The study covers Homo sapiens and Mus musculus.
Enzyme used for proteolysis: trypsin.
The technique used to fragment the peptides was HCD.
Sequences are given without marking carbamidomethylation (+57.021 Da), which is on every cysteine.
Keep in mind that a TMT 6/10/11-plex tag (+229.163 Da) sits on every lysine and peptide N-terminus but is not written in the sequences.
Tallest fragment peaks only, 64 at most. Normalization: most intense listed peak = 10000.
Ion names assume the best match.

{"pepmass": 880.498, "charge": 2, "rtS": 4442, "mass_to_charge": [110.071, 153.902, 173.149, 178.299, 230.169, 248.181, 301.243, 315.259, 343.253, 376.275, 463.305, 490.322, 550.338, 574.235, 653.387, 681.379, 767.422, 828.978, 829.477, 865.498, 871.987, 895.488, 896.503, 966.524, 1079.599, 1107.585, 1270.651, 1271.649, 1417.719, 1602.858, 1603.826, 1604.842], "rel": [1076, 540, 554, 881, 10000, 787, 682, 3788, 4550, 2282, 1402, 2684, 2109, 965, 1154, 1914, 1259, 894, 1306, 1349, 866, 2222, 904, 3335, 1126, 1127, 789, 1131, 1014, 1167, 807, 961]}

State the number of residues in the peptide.
It contains 11 residues.

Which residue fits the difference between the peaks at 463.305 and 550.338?
The residue mass of serine (S) is 87.032, which matches the gap of 87.033.

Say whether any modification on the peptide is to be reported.
No, nothing to report.

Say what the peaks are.
376.275 -> y1, 463.305 -> y2, 550.338 -> y3, 681.379 -> y4, 865.498 -> y6, 1107.585 -> y8, 1270.651 -> y9, 1417.719 -> y10, 343.253 -> b1, 490.322 -> b2, 653.387 -> b3, 767.422 -> b4, 895.488 -> b5, 966.524 -> b6, 1079.599 -> b7, 315.259 -> a1, 871.987 -> p-NH3++, 230.169 -> intact tag, 1271.649 -> y9 13C

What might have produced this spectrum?
IFYNQAIMSSK, probable, 90%

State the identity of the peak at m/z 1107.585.
The annotation at m/z 1107.585 is y8, which stands for the last 8 residues (NQAIMSSK), charge 1+.

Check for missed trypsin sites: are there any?
No site was missed.